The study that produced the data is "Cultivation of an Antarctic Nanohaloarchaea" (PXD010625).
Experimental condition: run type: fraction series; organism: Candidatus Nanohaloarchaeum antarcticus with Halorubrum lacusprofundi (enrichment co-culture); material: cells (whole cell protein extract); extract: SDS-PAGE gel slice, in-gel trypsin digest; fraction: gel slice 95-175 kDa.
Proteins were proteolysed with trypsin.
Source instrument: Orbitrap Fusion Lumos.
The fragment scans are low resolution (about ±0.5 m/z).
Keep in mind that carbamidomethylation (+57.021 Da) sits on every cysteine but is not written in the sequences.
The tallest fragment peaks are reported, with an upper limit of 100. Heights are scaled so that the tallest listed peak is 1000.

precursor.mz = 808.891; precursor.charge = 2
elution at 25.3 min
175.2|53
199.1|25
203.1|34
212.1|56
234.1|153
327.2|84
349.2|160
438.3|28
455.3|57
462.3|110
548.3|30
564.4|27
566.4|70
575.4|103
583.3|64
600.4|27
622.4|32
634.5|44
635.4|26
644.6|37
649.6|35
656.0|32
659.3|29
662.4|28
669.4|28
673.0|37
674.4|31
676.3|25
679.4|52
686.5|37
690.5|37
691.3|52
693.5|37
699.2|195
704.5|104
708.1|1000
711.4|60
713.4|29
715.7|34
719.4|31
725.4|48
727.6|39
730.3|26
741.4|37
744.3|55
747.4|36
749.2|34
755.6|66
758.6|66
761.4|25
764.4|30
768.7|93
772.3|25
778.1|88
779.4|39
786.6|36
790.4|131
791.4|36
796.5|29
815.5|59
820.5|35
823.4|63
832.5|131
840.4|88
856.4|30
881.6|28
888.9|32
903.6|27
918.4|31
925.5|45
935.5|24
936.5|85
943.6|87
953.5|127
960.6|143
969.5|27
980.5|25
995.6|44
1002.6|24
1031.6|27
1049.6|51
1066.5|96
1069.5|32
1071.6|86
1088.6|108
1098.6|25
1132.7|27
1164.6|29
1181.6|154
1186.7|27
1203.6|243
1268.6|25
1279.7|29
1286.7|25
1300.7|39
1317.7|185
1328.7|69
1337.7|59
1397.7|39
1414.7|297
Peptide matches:
- TTPNDQQQELIDSK: 99%
Molecular formula: C66H109N19O28
Theoretical neutral mass: 1615.7689 Da
Matched intensity: 46%
Bonds covered: 11 of 13
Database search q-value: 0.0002
Annotated peaks:
708.1 y12++
1414.7 y12
1203.6 y10
1317.7 y11
349.2 y3
234.1 y2
960.6 y8
832.5 y7
462.3 y4
1088.6 y9
704.5 y6
575.4 y5
943.6 y8-NH3
1071.6 y9-NH3
815.5 y7-NH3
175.2 a2
1397.7 y12-NH3
1300.7 y11-NH3
203.1 b2
1268.6 b11